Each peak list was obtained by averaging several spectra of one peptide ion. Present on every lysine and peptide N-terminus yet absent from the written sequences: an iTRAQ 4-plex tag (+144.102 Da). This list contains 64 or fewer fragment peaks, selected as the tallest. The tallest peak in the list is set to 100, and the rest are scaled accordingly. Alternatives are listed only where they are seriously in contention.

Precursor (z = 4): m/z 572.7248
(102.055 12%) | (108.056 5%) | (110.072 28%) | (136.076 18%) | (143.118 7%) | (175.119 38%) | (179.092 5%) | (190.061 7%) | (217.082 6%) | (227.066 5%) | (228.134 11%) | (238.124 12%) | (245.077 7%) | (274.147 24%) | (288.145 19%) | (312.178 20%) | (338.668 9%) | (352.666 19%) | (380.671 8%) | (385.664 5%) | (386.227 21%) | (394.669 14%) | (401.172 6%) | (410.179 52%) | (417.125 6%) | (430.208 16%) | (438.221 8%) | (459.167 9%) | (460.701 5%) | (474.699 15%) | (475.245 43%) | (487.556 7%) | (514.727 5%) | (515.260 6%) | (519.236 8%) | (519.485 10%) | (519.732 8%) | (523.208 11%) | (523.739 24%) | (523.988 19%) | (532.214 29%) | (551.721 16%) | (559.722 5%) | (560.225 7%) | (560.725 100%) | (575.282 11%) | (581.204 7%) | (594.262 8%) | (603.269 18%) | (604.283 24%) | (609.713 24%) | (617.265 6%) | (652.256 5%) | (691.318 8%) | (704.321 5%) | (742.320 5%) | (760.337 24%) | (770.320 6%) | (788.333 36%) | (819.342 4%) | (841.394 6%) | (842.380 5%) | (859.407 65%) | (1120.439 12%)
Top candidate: S[+79.9663]HSHEDEDGIVS[+79.9663]SEYHR
Estimated probability: 55%
Not ruled out: SHS[+79.9663]HEDEDGIVS[+79.9663]SEYHR, 35%; S[+79.9663]HSHEDEDGIVSS[+79.9663]EYHR, 5%
The fragments leave the site open.
What each peak is (first sequence):
immonium E: 102.06
immonium H: 110.07
immonium Y: 136.08
y1: 175.12
int(SE): 217.08
int(ED-H2O): 227.07
y3²⁺: 238.12
int(ED): 245.08
b4-H3PO4²⁺: 288.15
y2: 312.18
b5-H3PO4²⁺: 352.67
y6-H3PO4²⁺: 380.67
b6-H3PO4²⁺: 410.18
int(DEDG): 417.13
y7-H3PO4²⁺: 430.21
b3-H3PO4: 438.22
b6²⁺: 459.17
b7-H3PO4²⁺: 474.70
y3: 475.25
y9-H3PO4²⁺: 515.26
b8-H3PO4²⁺: 532.21
b9-H3PO4²⁺: 560.73
b4-H3PO4: 575.28
b8²⁺: 581.20
y4: 604.28
b9²⁺: 609.71
b10-H3PO4²⁺: 617.27
y5: 691.32
b5-H3PO4: 704.32
y6-H3PO4: 760.34
y7-H3PO4: 859.41
b9-H3PO4: 1120.44

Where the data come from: The sample derives from Mus musculus. The technique used to fragment the peptides was HCD.